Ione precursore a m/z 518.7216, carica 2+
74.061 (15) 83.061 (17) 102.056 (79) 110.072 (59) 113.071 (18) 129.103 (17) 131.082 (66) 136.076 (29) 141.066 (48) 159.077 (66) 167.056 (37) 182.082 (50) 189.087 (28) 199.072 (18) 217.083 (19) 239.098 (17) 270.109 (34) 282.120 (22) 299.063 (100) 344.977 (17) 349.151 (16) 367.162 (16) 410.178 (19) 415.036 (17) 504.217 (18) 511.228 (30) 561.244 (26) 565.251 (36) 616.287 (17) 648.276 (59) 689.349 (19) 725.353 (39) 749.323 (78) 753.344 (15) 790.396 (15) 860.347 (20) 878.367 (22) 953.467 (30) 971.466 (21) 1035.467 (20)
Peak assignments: y1 = 182.082 | y3 = 367.162 | y4 = 504.217 | y5 = 561.244 | y6 = 648.276 | y7 = 749.323 | y8 = 878.367 | b2 = 159.077 | y3-H2O = 349.151 | b2-H2O = 141.066 | b3-H2O = 270.109 | a2 = 131.082 | int. TS = 189.087 | int. SE-H2O = 199.072 | int. SE = 217.083 | int. SGH = 282.120 | int. SGHQ = 410.178 | T immonium = 74.061 | E immonium = 102.056 | H immonium = 110.072 | Y immonium = 136.076
Top hit: ASETSGHQGY (confidence 0.99)
Molecular formula: C42H61N13O18 | Explained intensity: 61% | Backbone bonds with an ion: 7 of 9 | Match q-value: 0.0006 | Source protein: Transcription factor 20 (TCF20, Q9UGU0) | Protein's organism: Homo sapiens | Observed mass: 1035.429 Da | Order not fixed by the main ion series: A1-S2, Q8-G9

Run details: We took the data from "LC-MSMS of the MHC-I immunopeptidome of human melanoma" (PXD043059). This one is from Homo sapiens. Experimental condition: extract: MHC class I immunoprecipitated peptides. Which protease was used? None; the peptides were measured undigested. Acquisition was done on orbitrap.